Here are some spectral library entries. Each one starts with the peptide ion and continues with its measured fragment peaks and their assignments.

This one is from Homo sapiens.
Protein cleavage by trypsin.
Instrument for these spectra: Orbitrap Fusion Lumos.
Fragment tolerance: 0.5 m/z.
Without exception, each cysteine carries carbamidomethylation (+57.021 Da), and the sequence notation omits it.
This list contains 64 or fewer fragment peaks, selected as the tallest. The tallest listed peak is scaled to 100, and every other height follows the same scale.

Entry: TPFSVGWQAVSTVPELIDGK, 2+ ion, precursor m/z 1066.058
120.17:31 = imm. F
126.08:31
129.18:24
136.11:24
138.06:35
168.04:17
175.17:16
186.05:32 = y2-H2O
187.12:15
199.16:26 = b2
204.10:62 = y2
205.14:16
210.14:19
244.20:21
256.18:20
274.07:49
284.24:22
319.14:15 = y3
340.12:16
346.13:16 = b3
397.20:19
415.20:28 = b4-H2O or y4-NH3
433.34:18 = b4
443.28:15
453.24:19
457.31:24
514.36:19 = b5-H2O
515.31:17
542.36:19
568.25:19
672.29:20
679.37:16
771.36:100 = y7
772.40:20 = y7 iso1
809.52:19
831.34:15
903.30:24 = b8
932.45:17
944.81:19
948.33:16
955.65:17
956.67:16
966.39:15
1010.48:17
1016.46:15
1018.65:16
1041.31:19
1043.09:18
1045.61:15
1050.01:18
1058.68:25 = y10
1059.76:29
1060.55:21
1072.35:21
1123.30:16
1142.24:17
1157.72:22 = y11
1159.89:18
1163.44:16
1164.50:31
1183.60:15
1202.74:24
1228.63:26 = y12
1233.36:23
Probability correct: 0.99

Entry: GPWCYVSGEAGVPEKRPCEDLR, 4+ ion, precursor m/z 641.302
127.07:9 = a2
129.09:13
136.20:9 = imm. Y
155.03:10 = b2
159.10:17 = imm. W
175.06:9 = y1
178.08:26
187.10:9
210.01:62
211.05:17
212.03:14
237.14:8
272.21:14
277.14:9
288.22:44 = y2
296.09:10
380.03:8
406.16:9
412.04:13
414.03:10
428.96:12
430.06:23
431.13:10
434.01:35
434.93:9
446.04:8
460.19:8
510.16:12
537.20:12
600.65:10
601.98:9 = y9²⁺
603.18:15
604.58:10
606.02:14
607.08:15
623.08:34 = b12-H2O²⁺
624.18:34
627.66:9
632.30:16 = b12²⁺
633.26:17
636.39:10
637.52:8
650.48:100 = y10²⁺
651.45:22
660.28:13
661.41:10
690.42:9
728.51:27 = y12²⁺
729.41:14
736.29:8
741.46:11
742.33:9
763.57:21
764.42:20
769.52:9
856.76:13
857.54:13
876.50:27
877.44:24
878.50:18
900.58:37 = y16²⁺
901.50:23
950.18:14 = y17²⁺
1012.46:14
Probability correct: 0.99